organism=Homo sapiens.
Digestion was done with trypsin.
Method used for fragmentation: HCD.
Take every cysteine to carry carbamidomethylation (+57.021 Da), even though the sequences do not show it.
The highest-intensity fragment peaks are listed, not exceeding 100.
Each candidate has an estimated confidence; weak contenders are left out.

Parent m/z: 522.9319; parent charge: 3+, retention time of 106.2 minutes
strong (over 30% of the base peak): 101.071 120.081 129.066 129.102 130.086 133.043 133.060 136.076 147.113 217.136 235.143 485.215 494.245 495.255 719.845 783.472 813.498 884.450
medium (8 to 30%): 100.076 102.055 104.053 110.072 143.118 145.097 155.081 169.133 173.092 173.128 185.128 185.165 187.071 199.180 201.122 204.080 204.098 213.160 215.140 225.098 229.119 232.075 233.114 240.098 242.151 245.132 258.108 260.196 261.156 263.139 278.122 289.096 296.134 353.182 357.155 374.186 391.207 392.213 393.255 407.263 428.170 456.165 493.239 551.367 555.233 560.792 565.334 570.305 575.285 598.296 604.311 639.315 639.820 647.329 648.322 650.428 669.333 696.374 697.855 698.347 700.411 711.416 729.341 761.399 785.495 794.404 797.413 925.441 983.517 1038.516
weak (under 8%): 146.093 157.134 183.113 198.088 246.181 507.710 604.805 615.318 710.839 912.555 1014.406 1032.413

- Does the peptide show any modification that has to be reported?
  No, there is none to report.

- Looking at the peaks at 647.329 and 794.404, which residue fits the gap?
  The residue matching the gap of 147.075 is phenylalanine (F), residue mass 147.068.

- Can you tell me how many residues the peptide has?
  It has 13 residues.

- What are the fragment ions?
  m/z 101.071: imm. Q
m/z 120.081: imm. F
m/z 129.102: y1-H2O
m/z 147.113: y1
m/z 130.086: y1-NH3
m/z 794.404: y6
m/z 145.097: a2
m/z 173.092: b2
m/z 925.441: y7
m/z 648.322: y10++
m/z 104.053: imm. M
m/z 647.329: y5
m/z 1038.516: y8
m/z 261.156: y2
m/z 575.285: y9-NH3++
m/z 697.855: y11++
m/z 102.055: imm. E
m/z 155.081: b2-H2O
m/z 639.315: y10-H2O++
m/z 710.839: b12++

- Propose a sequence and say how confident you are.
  {"ATVEQLMFEEKNK": "99%"}
Probably mixed in: GACASHVSTMASFLK (3+), giving b2 129.066, y2 260.196, b3 289.096, y3 407.263, y5 565.334, y6 696.374, y8 884.450, y9 983.517